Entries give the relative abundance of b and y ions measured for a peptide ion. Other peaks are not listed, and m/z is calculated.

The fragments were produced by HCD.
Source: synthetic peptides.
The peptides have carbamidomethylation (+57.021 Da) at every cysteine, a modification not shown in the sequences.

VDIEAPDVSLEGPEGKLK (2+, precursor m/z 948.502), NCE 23
1368.737 Th, 9999 = y13+
841.454 Th, 9501 = y16++
528.266 Th, 6298 = b5+
720.391 Th, 6098 = y14++
684.872 Th, 4899 = y13++
728.430 Th, 3100 = y7+
1057.589 Th, 2800 = y10+
784.912 Th, 2199 = y15++
457.229 Th, 2099 = b4+
839.415 Th, 1999 = b8+
1156.657 Th, 1800 = y11+
1439.774 Th, 1300 = y14+
445.313 Th, 1200 = y4+
857.473 Th, 1200 = y8+
740.346 Th, 1000 = b7+
328.187 Th, 900 = b3+
1168.573 Th, 900 = b11+
970.557 Th, 800 = y9+
926.447 Th, 700 = b9+
671.409 Th, 600 = y6+
898.967 Th, 600 = y17++
147.113 Th, 500 = y1+
260.197 Th, 500 = y2+
625.319 Th, 400 = b6+
1271.684 Th, 400 = y12+
215.103 Th, 200 = b2+
875.449 Th, 200 = b17++
1568.817 Th, 200 = y15+

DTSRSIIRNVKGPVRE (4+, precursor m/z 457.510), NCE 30
557.304 Th, 9999 = y5+
635.865 Th, 5405 = b11++
500.283 Th, 4189 = y4+
537.653 Th, 4189 = y14+++
250.645 Th, 4055 = y4++
522.283 Th, 4055 = b9++
571.817 Th, 3513 = b10++
403.230 Th, 3108 = y3+
279.156 Th, 2973 = y5++
443.253 Th, 2297 = b12+++
571.336 Th, 1621 = y15+++
664.376 Th, 1216 = b12++
465.262 Th, 810 = b8++
217.082 Th, 676 = b2+
304.162 Th, 676 = y2+
584.352 Th, 676 = y10++
685.399 Th, 540 = y6+
343.203 Th, 405 = y6++
660.331 Th, 405 = b6+
148.060 Th, 270 = y1+
392.737 Th, 270 = y7++
424.246 Th, 270 = b11+++
449.759 Th, 270 = y8++
475.604 Th, 270 = b13+++
547.247 Th, 270 = b5+

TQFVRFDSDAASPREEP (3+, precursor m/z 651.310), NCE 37
861.908 Th, 9999 = y15++
230.114 Th, 5898 = b2+
627.310 Th, 5497 = y5+
714.342 Th, 4699 = y6+
785.379 Th, 4299 = y7+
116.071 Th, 3401 = y1+
1096.506 Th, 3300 = b9+
856.416 Th, 2800 = y8+
788.374 Th, 2099 = y14++
1058.475 Th, 1100 = y10+
530.257 Th, 1000 = y4+
894.447 Th, 800 = b7+
1167.543 Th, 700 = b10+
377.182 Th, 600 = b3+
738.839 Th, 600 = y13++
548.757 Th, 500 = b9++
854.408 Th, 500 = b15++
918.929 Th, 500 = b16++

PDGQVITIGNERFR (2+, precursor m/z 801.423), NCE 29
695.383 Th, 9999 = y12++
398.167 Th, 800 = b4+
497.235 Th, 600 = b5+
175.119 Th, 500 = y1+
478.288 Th, 400 = y3+
778.395 Th, 400 = y6+
992.527 Th, 400 = y8+
1105.611 Th, 400 = y9+
610.320 Th, 300 = b6+
752.897 Th, 300 = y13++
213.087 Th, 200 = b2+
270.108 Th, 200 = b3+
891.480 Th, 200 = y7+
322.187 Th, 100 = y2+
602.844 Th, 100 = y10++
711.367 Th, 100 = b7+
721.374 Th, 100 = y5+
1204.680 Th, 100 = y10+
1427.728 Th, 100 = b13+

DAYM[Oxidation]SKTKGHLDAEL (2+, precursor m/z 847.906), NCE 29
782.359 Th, 9999 = b14++
682.319 Th, 5151 = b12++
717.838 Th, 4545 = b13++
350.135 Th, 3940 = b3+
624.806 Th, 3635 = b11++
673.343 Th, 2121 = y12++
754.874 Th, 2121 = y13++
790.393 Th, 2121 = y14++
1198.643 Th, 2121 = y11+
754.373 Th, 1817 = y7+
983.516 Th, 1817 = y9+
497.170 Th, 1515 = b4+
187.071 Th, 909 = b2+
568.264 Th, 909 = b10++
882.468 Th, 909 = y8+
1111.611 Th, 909 = y10+
560.293 Th, 606 = y5+
584.202 Th, 606 = b5+
697.352 Th, 606 = y6+
813.345 Th, 606 = b7+
941.440 Th, 606 = b8+
1135.520 Th, 606 = b10+
447.209 Th, 303 = y4+
998.461 Th, 303 = b9+

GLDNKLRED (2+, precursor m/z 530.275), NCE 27
532.273 Th, 9999 = y4+
387.709 Th, 6191 = y6++
774.410 Th, 5952 = y6+
463.756 Th, 5478 = b8++
660.367 Th, 5000 = y5+
419.188 Th, 4760 = y3+
399.235 Th, 2380 = b7++
286.140 Th, 1904 = b3+
400.183 Th, 1904 = b4+
134.045 Th, 1666 = y1+
641.362 Th, 1190 = b6+
171.113 Th, 714 = b2+
528.278 Th, 714 = b5+
263.087 Th, 476 = y2+
330.687 Th, 476 = y5++

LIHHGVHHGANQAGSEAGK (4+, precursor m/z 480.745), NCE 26
548.267 Th, 9999 = y6+
651.334 Th, 5600 = b12++
587.305 Th, 5200 = b11++
434.559 Th, 2700 = b12+++
619.305 Th, 2300 = y7+
549.270 Th, 2199 = b16+++
391.872 Th, 1500 = b11+++
491.246 Th, 1300 = y5+
275.171 Th, 1100 = y3+
204.134 Th, 700 = y2+
404.214 Th, 700 = y4+
364.234 Th, 500 = b3+
565.268 Th, 400 = y17+++
246.127 Th, 300 = y5++
458.238 Th, 300 = b13+++
686.853 Th, 300 = b13++
227.175 Th, 200 = b2+
274.637 Th, 200 = y6++
310.156 Th, 200 = y7++
466.254 Th, 200 = b8++
494.765 Th, 200 = b9++
715.363 Th, 200 = b14++
794.442 Th, 200 = b7+
147.113 Th, 100 = y1+
501.293 Th, 100 = b4+

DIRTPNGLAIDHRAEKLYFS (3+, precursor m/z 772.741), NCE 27
575.804 Th, 9999 = y9++
1166.616 Th, 4800 = b11+
951.021 Th, 3199 = b17++
894.479 Th, 2801 = b16++
253.118 Th, 2400 = y2+
1032.553 Th, 2000 = b18++
830.432 Th, 1599 = b15++
938.505 Th, 1200 = b9+
385.219 Th, 800 = b3+
416.182 Th, 800 = y3+
657.361 Th, 800 = y5+
730.392 Th, 800 = b13++
867.468 Th, 800 = b8+
1051.589 Th, 800 = b10+
915.979 Th, 400 = y16++

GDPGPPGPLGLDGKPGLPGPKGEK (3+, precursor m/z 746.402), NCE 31
712.399 Th, 9999 = y7+
979.557 Th, 8300 = y10+
907.512 Th, 7299 = y19++
956.039 Th, 4399 = y20++
490.282 Th, 4099 = y10++
984.549 Th, 2900 = y21++
327.130 Th, 2199 = b4+
858.986 Th, 2099 = y18++
830.475 Th, 1899 = y17++
1164.674 Th, 1400 = y12+
558.325 Th, 1100 = y5+
582.840 Th, 1100 = y12++
270.108 Th, 1000 = b3+
333.177 Th, 1000 = y3+
424.183 Th, 1000 = b5+
882.504 Th, 1000 = y9+
725.407 Th, 900 = y15++
356.703 Th, 800 = y7++
615.346 Th, 800 = y6+
147.113 Th, 600 = y1+
1279.700 Th, 600 = y13+
825.483 Th, 500 = y8+
1033.076 Th, 500 = y22++
173.056 Th, 400 = b2+
640.354 Th, 400 = y13++
1449.806 Th, 400 = y15+
958.499 Th, 300 = b11+
578.257 Th, 200 = b7+
413.245 Th, 100 = y8++
781.949 Th, 100 = y16++
845.415 Th, 100 = b10+

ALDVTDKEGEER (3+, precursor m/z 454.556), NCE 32
589.270 Th, 9999 = y10++
482.223 Th, 7997 = y8++
619.268 Th, 7499 = y5+
963.438 Th, 6000 = y8+
747.363 Th, 5600 = y6+
490.226 Th, 5297 = y4+
531.757 Th, 3999 = y9++
862.390 Th, 3899 = y7+
304.162 Th, 3601 = y2+
185.128 Th, 3401 = b2+
374.185 Th, 2500 = y6++
175.119 Th, 2199 = y1+
431.699 Th, 1600 = y7++
300.155 Th, 900 = b3+
645.812 Th, 700 = y11++